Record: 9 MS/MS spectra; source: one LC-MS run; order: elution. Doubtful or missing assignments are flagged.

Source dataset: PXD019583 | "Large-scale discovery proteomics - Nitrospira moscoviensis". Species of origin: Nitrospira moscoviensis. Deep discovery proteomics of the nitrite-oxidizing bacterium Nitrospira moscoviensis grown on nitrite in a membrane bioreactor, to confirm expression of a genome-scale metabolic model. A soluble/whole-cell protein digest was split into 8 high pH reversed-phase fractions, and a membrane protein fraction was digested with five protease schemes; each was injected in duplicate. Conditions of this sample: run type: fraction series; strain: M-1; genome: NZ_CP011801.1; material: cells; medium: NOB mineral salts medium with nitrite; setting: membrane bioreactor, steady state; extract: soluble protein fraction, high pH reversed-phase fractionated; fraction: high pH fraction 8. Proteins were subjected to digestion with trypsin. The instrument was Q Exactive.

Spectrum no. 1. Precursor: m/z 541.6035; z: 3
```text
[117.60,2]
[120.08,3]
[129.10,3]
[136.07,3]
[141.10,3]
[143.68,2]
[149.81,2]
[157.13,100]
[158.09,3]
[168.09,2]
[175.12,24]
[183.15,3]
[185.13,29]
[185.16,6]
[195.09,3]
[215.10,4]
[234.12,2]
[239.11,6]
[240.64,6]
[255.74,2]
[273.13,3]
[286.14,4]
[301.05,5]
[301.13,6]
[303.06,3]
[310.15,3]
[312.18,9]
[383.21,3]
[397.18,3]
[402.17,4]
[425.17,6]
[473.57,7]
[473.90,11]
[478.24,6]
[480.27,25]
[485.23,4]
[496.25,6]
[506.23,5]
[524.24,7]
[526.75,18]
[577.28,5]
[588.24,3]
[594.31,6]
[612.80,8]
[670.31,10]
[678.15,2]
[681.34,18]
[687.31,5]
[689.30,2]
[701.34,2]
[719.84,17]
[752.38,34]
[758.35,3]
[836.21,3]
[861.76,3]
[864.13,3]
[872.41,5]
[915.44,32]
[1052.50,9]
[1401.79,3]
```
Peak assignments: 175.12 = y1 +R, 312.18 = y2 +H, 383.21 = y3 +A, 480.27 = y4 +P, 240.64 = y4++, 594.31 = y5 +N, 681.34 = y6 +S, 752.38 = y7 +A, 915.44 = y8 +Y, 1052.50 = y9 +H, 526.75 = y9++, 577.28 = y10++ +T, 612.80 = y11++ +A, 670.31 = y12++ +D, 719.84 = y13++ +V, 185.13 = b2 +AI, 158.09 = y1-NH3, 157.13 = a2, 215.10 = internal VD, 239.11 = internal TH, 273.13 = internal HY-CO, 286.14 = internal VDA, 301.13 = internal HY, 310.15 = internal ATH, 402.17 = internal THY, 425.17 = internal DATH, 136.07 = Imm-Y
Call: AIVDATHYASNPAHR (very strong)
PTMs: none | Chemical formula: C70H107N23O22 | Calculated mass: 1621.7961 Da

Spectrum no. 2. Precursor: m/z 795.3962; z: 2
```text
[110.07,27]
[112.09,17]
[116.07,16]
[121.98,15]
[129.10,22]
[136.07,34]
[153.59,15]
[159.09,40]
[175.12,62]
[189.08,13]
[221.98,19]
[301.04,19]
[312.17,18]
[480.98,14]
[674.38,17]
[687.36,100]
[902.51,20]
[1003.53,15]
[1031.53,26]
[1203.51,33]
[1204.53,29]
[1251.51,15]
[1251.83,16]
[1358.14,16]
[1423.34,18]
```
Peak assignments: 175.12 = y1 +R, 674.38 = y6, 1031.53 = y9 +EEV, 687.36 = y11++ +WR, 1203.51 = b10, 189.08 = a2, 112.09 = Imm-R-NH3, 159.09 = Imm-W
Call: SEWREEVTGEVLR (strong)
PTMs: none | Chemical formula: C68H108N20O24 | Calculated mass: 1588.7845 Da

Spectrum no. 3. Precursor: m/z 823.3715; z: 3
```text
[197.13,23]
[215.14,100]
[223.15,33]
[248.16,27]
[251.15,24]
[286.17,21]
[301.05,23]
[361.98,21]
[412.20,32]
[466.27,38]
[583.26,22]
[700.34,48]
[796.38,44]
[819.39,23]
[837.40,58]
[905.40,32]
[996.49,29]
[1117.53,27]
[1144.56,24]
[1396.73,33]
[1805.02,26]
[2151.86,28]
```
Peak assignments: 248.16 = y2 +TK, 466.27 = y4 +FA, 796.38 = y7 +SQD, 996.49 = y9 +TV, 700.34 = b5, 837.40 = b6 +H, 819.39 = b6-H2O, 215.14 = a2
Call: EIWDRHPC[Carbamidomethyl]C[Carbamidomethyl]AFTVSQDFATK (strong)
PTMs: carbamidomethylation on C8 and carbamidomethylation on C9 | Chemical formula: C108H158N30O33S2 | Calculated mass: 2467.1049 Da

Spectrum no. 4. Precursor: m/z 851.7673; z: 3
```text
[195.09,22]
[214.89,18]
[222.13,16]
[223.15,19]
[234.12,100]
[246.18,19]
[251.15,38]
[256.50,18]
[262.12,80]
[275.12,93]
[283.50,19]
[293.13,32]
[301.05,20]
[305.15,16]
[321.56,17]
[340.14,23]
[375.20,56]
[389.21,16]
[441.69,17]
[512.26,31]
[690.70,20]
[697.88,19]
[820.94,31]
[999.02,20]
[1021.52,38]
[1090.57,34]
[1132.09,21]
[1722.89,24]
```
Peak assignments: 293.13 = y2 +HH, 1021.52 = y19++, 262.12 = b2 +NF, 375.20 = b3 +L, 512.26 = b4 +H, 275.12 = y2-H2O, 234.12 = a2
Call: NFLHGYTASLAIFAERPTGTIHH (weak)

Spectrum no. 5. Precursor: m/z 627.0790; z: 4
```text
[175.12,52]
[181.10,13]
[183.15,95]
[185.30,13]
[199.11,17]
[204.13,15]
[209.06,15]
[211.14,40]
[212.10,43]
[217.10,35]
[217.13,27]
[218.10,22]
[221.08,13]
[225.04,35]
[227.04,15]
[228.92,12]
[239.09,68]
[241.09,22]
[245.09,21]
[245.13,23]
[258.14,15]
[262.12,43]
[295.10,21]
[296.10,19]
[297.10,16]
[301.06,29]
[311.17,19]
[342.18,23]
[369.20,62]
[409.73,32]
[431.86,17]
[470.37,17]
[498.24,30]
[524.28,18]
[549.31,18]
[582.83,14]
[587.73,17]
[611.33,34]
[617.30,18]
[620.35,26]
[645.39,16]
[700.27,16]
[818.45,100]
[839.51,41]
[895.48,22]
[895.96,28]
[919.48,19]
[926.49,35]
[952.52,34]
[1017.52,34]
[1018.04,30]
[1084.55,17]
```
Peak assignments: 175.12 = y1 +R, 369.20 = y3 +GH, 498.24 = y4 +E, 611.33 = y5 +I, 926.49 = y8 +PAF, 1084.55 = y10 +GT, 895.48 = y16++, 1017.52 = y18++ +ML, 262.12 = b2 +FN, 245.09 = b2-NH3
Call: FNPIMLAMRPHIGTPAFIEGHR (strong)
PTMs: none | Chemical formula: C114H177N33O27S2 | Calculated mass: 2504.2933 Da

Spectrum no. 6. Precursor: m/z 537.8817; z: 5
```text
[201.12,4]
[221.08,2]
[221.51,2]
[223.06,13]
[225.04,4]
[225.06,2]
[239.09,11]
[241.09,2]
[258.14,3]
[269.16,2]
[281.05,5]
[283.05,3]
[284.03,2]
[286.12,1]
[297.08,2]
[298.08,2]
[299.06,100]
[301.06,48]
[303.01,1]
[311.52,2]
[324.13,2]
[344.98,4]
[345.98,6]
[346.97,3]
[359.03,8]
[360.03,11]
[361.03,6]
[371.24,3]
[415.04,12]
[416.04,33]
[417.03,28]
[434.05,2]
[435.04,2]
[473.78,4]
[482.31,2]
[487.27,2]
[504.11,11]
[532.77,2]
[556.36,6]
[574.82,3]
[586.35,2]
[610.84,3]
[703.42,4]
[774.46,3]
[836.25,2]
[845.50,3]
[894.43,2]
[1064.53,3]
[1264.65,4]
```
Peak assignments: 371.24 = y3 +PVR, 556.36 = y5 +GK, 703.42 = y6 +F, 774.46 = y7 +A, 845.50 = y8 +A, 473.78 = y9++ +T, 574.82 = y11++ +AM, 201.12 = b2 +TV, 258.14 = b3 +G, 1264.65 = b13, 482.31 = y4-NH3
Call: TVGIVGEHLTGAEMAAAMTAAFGKPVR (strong)
PTMs: none | Chemical formula: C117H193N33O35S2 | Calculated mass: 2684.3778 Da

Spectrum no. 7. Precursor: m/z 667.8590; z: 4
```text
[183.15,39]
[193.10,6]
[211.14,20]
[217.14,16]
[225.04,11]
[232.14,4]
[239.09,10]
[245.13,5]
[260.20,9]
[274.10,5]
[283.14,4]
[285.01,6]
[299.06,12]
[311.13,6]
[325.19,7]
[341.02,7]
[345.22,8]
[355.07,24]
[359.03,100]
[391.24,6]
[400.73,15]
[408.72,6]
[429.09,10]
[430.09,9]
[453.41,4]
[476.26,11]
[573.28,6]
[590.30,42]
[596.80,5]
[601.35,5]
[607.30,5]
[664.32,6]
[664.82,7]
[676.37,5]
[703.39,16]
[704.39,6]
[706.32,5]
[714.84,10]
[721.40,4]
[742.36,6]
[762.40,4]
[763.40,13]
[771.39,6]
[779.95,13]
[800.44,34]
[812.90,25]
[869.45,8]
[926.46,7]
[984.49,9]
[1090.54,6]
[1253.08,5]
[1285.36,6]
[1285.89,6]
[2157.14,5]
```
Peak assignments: 232.14 = y2 +GR, 345.22 = y3 +I, 476.26 = y4 +M, 590.30 = y5 +N, 703.39 = y6 +I, 800.44 = y7 +P, 400.73 = y7++, 211.14 = b2 +IP, 771.39 = b14++, 573.28 = y5-NH3, 869.45 = b16-H2O++, 183.15 = a2, 325.19 = internal PIN
Call: IPPYGTALLM[Oxidation]THETLTIPINMIGR (strong)
PTMs: oxidation on M10 | Chemical formula: C120H198N30O34S2 | Calculated mass: 2667.4128 Da
Probably mixed in: MLDASSTFYGYSADVMLK, charge 3, m/z 666.97; its peaks: 245.13 = b2, 260.20 = y2, 391.24 = y3, 676.37 = y6, 763.40 = y7, 926.46 = y8

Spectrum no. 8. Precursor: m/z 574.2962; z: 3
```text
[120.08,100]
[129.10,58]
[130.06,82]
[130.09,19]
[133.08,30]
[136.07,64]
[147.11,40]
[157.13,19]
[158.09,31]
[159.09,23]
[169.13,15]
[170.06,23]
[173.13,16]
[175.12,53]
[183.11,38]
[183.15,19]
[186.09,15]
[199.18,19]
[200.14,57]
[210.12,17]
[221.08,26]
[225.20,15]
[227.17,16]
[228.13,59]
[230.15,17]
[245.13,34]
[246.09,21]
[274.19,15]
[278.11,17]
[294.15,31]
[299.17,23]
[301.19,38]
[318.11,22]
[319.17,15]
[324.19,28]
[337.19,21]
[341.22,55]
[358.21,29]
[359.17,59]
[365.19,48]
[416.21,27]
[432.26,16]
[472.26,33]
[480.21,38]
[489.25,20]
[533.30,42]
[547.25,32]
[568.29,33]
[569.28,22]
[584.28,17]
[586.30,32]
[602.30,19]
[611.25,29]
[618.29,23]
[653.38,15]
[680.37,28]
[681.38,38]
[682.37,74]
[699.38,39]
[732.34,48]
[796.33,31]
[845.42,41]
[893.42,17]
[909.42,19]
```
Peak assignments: 147.11 = y1 +K, 294.15 = y2 +M[Oxidation], 365.19 = y3 +A, 480.21 = y4 +D, 611.25 = y5 +M, 796.33 = y7 +NA, 909.42 = y8 +L, 568.29 = y10++ +LI, 228.13 = b2 +QV, 341.22 = b3 +L, 472.26 = b4 +M, 586.30 = b5 +N, 699.38 = b6 +L, 129.10 = y1-H2O, 130.09 = y1-NH3, 230.15 = y2-CH4SO, 301.19 = y3-CH4SO, 416.21 = y4-CH4SO, 547.25 = y5-CH4SO, 618.29 = y6-CH4SO, 732.34 = y7-CH4SO, 845.42 = y8-CH4SO, 210.12 = b2-H2O, 324.19 = b3-NH3, 569.28 = b5-NH3, 681.38 = b6-H2O, 682.37 = b6-NH3, 200.14 = a2, 299.17 = internal LNA, 318.11 = internal AMD, 359.17 = internal LMN
Call: QVLMNLILNAMDAM[Oxidation]K (very strong)
PTMs: oxidation on M14 | Chemical formula: C73H129N19O22S3 | Calculated mass: 1719.8722 Da

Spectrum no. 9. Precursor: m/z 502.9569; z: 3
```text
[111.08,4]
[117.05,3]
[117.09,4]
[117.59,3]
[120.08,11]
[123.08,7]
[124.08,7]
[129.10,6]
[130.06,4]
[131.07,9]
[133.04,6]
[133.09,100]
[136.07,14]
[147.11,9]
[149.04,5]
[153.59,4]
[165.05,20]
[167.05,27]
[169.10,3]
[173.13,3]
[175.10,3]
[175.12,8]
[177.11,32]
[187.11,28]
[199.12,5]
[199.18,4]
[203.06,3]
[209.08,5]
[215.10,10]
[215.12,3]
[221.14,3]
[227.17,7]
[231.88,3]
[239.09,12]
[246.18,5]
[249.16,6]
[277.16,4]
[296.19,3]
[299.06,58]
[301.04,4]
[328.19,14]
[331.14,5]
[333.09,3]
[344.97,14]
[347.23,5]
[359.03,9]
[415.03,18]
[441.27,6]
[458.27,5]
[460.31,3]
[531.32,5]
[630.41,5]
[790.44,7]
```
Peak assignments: 147.11 = y1 +K, 246.18 = y2 +V, 347.23 = y3 +T, 460.31 = y4 +L, 630.41 = y6 +GL, 790.44 = y7 +C[Carbamidomethyl], 215.10 = b2 +DV, 328.19 = b3 +I, 441.27 = b4 +L, 129.10 = y1-H2O, 187.11 = a2, 133.04 = Imm-C(cam), 136.07 = Imm-Y
Call: DVILYLC[Carbamidomethyl]GLLTVK (very strong)
PTMs: carbamidomethylation on C7 | Chemical formula: C70H119N15O19S | Calculated mass: 1505.8527 Da